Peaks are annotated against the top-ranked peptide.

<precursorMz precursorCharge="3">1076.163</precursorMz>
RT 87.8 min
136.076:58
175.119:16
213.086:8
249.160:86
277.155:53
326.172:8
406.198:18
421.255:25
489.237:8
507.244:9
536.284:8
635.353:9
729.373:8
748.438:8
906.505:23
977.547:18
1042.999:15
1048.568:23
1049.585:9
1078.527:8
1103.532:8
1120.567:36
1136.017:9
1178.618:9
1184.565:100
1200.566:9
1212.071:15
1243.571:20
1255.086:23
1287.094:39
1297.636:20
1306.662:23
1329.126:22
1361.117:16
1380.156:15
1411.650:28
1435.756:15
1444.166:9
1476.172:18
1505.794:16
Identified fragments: 175.119 y1, 421.255 y3, 536.284 y4, 635.353 y5, 748.438 y6, 906.505 y8, 977.547 y9, 1048.568 y10, 1306.662 y12, 1505.794 y14, 1243.571 y23²⁺, 1287.094 y24²⁺, 277.155 b2, 406.198 b3, 507.244 b4, 1255.086 y24-CH4SO²⁺, 489.237 b4-H2O, 249.160 a2, 136.076 immonium Y
Top candidate: YLETFSSEDASNM(+15.99)TEAKEEAASAIVDFVR
Confidence: 0.99
Modified residues: oxidation on M13; Theoretical neutral mass: 3225.4660 Da; Explained intensity: 56%; Backbone bonds with an ion: 15 of 28; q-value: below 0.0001; Protein: Eukaryotic translation initiation factor 3 subunit M (LOC101255548, A0A3Q7F9C8); Protein's organism: Solanum lycopersicum; Precursor neutral mass: 3225.467 Da; Stretches of unproven order: Y1-L2, S7-E15, A16-K17, S22-A23, F27-V28

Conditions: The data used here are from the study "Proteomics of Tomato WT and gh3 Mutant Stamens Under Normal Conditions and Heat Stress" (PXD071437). The sample was sourced from Solanum lycopersicum. Conditions of this sample: strain: Micro-Tom; material: stamens from 10 mm floral buds. Cleavage enzyme: trypsin. These spectra were measured on Q Exactive.